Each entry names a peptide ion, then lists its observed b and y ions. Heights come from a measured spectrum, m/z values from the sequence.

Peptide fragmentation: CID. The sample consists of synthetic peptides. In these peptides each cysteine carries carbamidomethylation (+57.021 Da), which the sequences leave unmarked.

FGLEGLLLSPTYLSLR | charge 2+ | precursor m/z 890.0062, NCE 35
318.181	3	b3
375.235	3	y3
447.224	4	b4
468.761	5	y8(2+)
488.319	6	y4
504.245	3	b5
525.303	2	y9(2+)
581.845	2	y10(2+)
617.329	13	b6
651.382	3	y5
666.898	5	y12(2+)
730.413	20	b7
731.419	11	y13(2+)
752.430	24	y6
787.961	4	y14(2+)
816.472	12	y15(2+)
843.497	46	b8
849.483	53	y7
930.529	11	b9
936.515	100	y8
1049.599	70	y9
1128.630	2	b11
1162.683	45	y10
1275.767	7	y11
1291.693	3	b12
1332.789	13	y12
1404.777	3	b13
1574.915	1	y14
1604.893	5	b15
1631.937	2	y15

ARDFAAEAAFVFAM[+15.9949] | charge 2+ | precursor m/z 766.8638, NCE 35
237.090	9	y2
343.172	1	b3
381.182	1	b7(2+)
384.159	47	y3
416.701	2	b8(2+)
452.220	2	b9(2+)
483.227	22	y4
490.241	2	b4
525.754	3	b10(2+)
561.278	9	b5
575.288	14	b11(2+)
630.296	30	y5
632.315	19	b6
648.822	24	b12(2+)
684.341	29	b13(2+)
701.333	30	y6
731.345	8	y13(2+)
761.358	3	b7
832.395	19	b8
901.412	16	y8
903.432	40	b9
972.450	4	y9
1043.487	2	y10
1050.500	47	b10
1149.569	100	b11
1190.555	3	y11
1296.637	30	b12
1367.674	19	b13

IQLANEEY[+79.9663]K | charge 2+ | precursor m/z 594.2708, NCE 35
242.150	34	b2
355.234	14	b3
390.142	9	y2
426.271	6	b4
473.700	1	y7(2+)
519.185	6	y3
537.729	9	y8(2+)
540.314	2	b5
648.228	4	y4
669.357	2	b6
762.271	23	y5
798.399	3	b7
833.308	44	y6
946.392	100	y7
1041.429	2	b8
1074.450	1	y8

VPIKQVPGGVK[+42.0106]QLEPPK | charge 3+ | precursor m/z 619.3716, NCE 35
244.166	5	y2
341.218	53	y3
438.307	3	b4
441.258	7	y7(2+)
470.261	8	y4
488.303	10	b10(2+)
490.792	2	y8(2+)
519.303	2	y9(2+)
547.814	1	y10(2+)
566.366	6	b5
573.356	14	b11(2+)
583.345	6	y5
596.340	26	y11(2+)
637.385	6	b12(2+)
665.434	16	b6
693.927	16	b13(2+)
709.904	1	y13(2+)
711.404	11	y6
758.448	100	b14(2+)
773.951	2	y14(2+)
806.975	10	b15(2+)
819.509	3	b8
830.493	6	y15(2+)
855.501	4	b16(2+)
876.530	3	b9
879.020	5	y16(2+)
881.509	10	y7
975.599	4	b10
1094.620	1	y10
1145.704	1	b11

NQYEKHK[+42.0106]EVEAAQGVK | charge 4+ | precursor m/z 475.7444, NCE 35
147.113	5	y1
216.134	4	y4(2+)
243.109	6	b2
246.181	2	y2
251.653	5	y5(2+)
287.171	8	y6(2+)
303.203	33	y3
351.693	2	y7(2+)
367.177	2	b8(3+)
400.688	31	b6(2+)
401.227	2	y8(2+)
406.172	2	b3
413.223	4	y11(3+)
431.261	42	y4
443.214	87	b10(3+)
455.921	2	y12(3+)
465.748	13	y9(2+)
466.893	100	b11(3+)
485.741	3	b7(2+)
490.572	22	b12(3+)
502.298	24	y5
533.258	11	b13(3+)
535.215	1	b4
550.801	4	y10(2+)
552.266	3	b14(3+)
553.290	17	y14(3+)
573.336	37	y6
585.288	5	b15(3+)
595.976	2	y15(3+)
599.796	24	b9(2+)
619.330	2	y11(2+)
663.310	2	b5
664.318	42	b10(2+)
699.836	68	b11(2+)
702.378	7	y7
735.355	25	b12(2+)
827.895	4	b14(2+)

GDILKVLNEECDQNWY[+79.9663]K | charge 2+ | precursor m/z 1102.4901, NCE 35
390.142	44	y2
399.224	17	b4
427.261	2	b8(2+)
527.319	13	b5
576.222	32	y3
626.387	71	b6
636.319	2	b11(2+)
690.265	33	y4
733.258	1	y10(2+)
739.471	49	b7
757.861	3	b13(2+)
814.883	6	b14(2+)
818.323	15	y5
853.514	19	b8
903.382	55	y13(2+)
907.923	3	b15(2+)
933.350	27	y6
959.924	17	y14(2+)
982.557	28	b9
1016.466	100	y15(2+)
1029.437	7	b16(2+)
1073.979	4	y16(2+)
1093.381	13	y7
1111.599	3	b10
1222.423	22	y8
1271.630	10	b11
1351.466	17	y9
1386.657	67	b12
1465.509	85	y10
1514.716	16	b13
1578.593	88	y11
1628.758	14	b14
1677.661	58	y12
1805.756	5	y13
1814.838	19	b15

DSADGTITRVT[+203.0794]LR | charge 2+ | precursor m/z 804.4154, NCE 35
508.754	25	b10(2+)
610.354	100	y9(2+)
667.867	2	y10(2+)
691.398	1	y4
703.386	62	y11(2+)
746.902	72	y12(2+)
1016.501	2	b10
1405.765	2	y11
1433.712	2	b12

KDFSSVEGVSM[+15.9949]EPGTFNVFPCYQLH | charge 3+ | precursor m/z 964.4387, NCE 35
397.219	2	y3
409.187	6	y6(2+)
482.721	3	y7(2+)
560.283	10	y4
565.262	2	b5
656.790	1	b12(2+)
662.811	9	y10(2+)
664.330	7	b6
705.316	1	b13(2+)
713.335	1	y11(2+)
720.313	13	y5
733.827	2	b14(2+)
784.351	5	b15(2+)
790.372	58	y13(2+)
793.373	12	b7
817.366	100	y6
850.394	4	b8
854.893	4	y14(2+)
857.885	5	b16(2+)
914.907	15	b17(2+)
928.411	6	y15(2+)
949.463	31	b9
971.927	4	y16(2+)
1021.461	6	y17(2+)
1036.495	4	b10
1037.975	45	b19(2+)
1049.972	10	y18(2+)
1063.503	11	y8
1086.501	2	b20(2+)
1114.493	6	y19(2+)
1164.027	2	y20(2+)
1166.517	3	b21(2+)
1177.546	17	y9
1183.530	5	b11
1207.543	2	y21(2+)
1248.048	4	b22(2+)
1312.573	27	b12
1324.614	8	y10
1368.620	5	b24(2+)
1409.625	1	b13
1425.662	1	y11
1466.647	1	b14
1567.694	2	b15
1579.736	4	y13

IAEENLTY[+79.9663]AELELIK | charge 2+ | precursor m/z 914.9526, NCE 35
314.171	5	b3
373.281	16	y3
443.214	6	b4
502.324	14	y4
557.257	11	b5
580.286	3	y9(2+)
615.408	20	y5
636.828	8	y10(2+)
670.341	19	b6
693.849	8	y11(2+)
744.450	18	y6
758.371	12	y12(2+)
771.388	7	b7
815.487	55	y7
822.892	20	y13(2+)
858.411	21	y14(2+)
1014.418	13	b8
1058.517	56	y8
1085.455	12	b9
1159.565	100	y9
1214.498	12	b10
1272.649	36	y10
1327.582	12	b11
1386.692	32	y11
1456.624	15	b12
1515.734	8	y12
1569.708	7	b13
1644.777	2	y13
1682.792	6	b14

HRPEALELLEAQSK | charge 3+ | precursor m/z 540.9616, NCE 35
234.145	3	y2
260.635	1	b4(2+)
294.167	4	b2
296.154	3	b5(2+)
338.187	11	y6(2+)
352.696	15	b6(2+)
362.203	3	y3
394.729	5	y7(2+)
417.217	61	b7(2+)
433.241	23	y4
473.759	100	b8(2+)
515.793	5	y9(2+)
520.263	2	b4
530.301	25	b9(2+)
562.283	52	y5
591.300	8	b5
594.822	29	b10(2+)
630.341	10	b11(2+)
664.359	4	y12(2+)
675.367	44	y6
694.370	9	b12(2+)
704.384	11	b6
737.886	6	b13(2+)
742.409	2	y13(2+)
788.451	22	y7
833.426	20	b7
917.494	8	y8
946.510	10	b8
1059.595	1	b9

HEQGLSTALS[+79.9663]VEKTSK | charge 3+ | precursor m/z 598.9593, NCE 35
198.087	2	b3(2+)
226.598	5	b4(2+)
232.147	2	y4(2+)
234.145	9	y2
267.109	26	b2
283.140	9	b5(2+)
296.669	3	y5(2+)
326.656	11	b6(2+)
335.193	18	y3
346.203	15	y6(2+)
377.180	11	b7(2+)
395.167	14	b3
412.698	14	b8(2+)
429.702	15	y7(2+)
452.189	18	b4
463.287	38	y4
469.241	17	b9(2+)
486.244	18	y8(2+)
521.763	17	y9(2+)
565.273	47	b5
572.286	100	y10(2+)
592.330	38	y5
615.802	8	y11(2+)
652.305	30	b6
666.795	5	b12(2+)
672.345	5	y12(2+)
691.398	23	y6
700.855	15	y13(2+)
730.843	8	b13(2+)
753.353	30	b7
764.885	3	y14(2+)
781.367	32	b14(2+)
824.390	70	b8
829.406	9	y15(2+)
858.397	26	y7
937.474	14	b9
971.481	12	y8
1042.518	3	y9
1332.583	2	b12

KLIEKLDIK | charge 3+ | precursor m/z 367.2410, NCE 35
147.113	4	y1
242.186	9	b2
244.658	8	y4(2+)
260.197	89	y2
306.708	2	b5(2+)
308.705	2	y5(2+)
355.270	10	b3
375.224	3	y3
420.763	100	b7(2+)
429.768	7	y7(2+)
477.305	5	b8(2+)
484.313	11	b4
486.310	21	y8(2+)
488.308	8	y4
612.408	3	b5